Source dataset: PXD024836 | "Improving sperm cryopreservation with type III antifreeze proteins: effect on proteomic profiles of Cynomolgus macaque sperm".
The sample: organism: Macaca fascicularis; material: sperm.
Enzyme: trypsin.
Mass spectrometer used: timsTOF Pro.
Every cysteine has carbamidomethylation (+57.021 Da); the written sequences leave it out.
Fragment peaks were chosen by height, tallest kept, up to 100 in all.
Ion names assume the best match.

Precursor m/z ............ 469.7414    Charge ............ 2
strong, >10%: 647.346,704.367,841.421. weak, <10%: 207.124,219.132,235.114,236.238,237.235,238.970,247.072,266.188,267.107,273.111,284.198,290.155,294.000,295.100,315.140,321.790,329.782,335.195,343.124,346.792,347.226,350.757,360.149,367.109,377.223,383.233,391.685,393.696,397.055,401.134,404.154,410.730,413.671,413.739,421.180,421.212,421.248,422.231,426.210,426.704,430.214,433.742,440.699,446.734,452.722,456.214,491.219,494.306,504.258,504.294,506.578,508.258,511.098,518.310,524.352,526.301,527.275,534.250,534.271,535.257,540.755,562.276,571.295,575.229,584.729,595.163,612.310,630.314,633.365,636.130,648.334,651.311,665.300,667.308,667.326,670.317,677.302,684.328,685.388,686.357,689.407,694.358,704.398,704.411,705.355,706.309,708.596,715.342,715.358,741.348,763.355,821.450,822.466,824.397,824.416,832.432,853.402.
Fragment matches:
421.18 y3+ +MDR
534.27 y4+ +I
647.35 y5+ +L
704.37 y6+ +G
841.42 y7+ +H
421.21 y7++
235.11 b2+ +PH
518.31 b5+ +GLI
273.11 y2-NH3+
404.15 y3-NH3+
630.31 y5-NH3+
686.36 y6-H2O+
824.42 y7-NH3+
207.12 a2+
247.07 int. MD
421.25 int. HGLI
Call: PHGLIMDR (0.99)
Modifications: none
Elemental formula: C40H67N13O11S
Calculated monoisotopic mass: 937.4804 Da
Precursor neutral mass: 937.468 Da
Specificity: one end was not made by the enzyme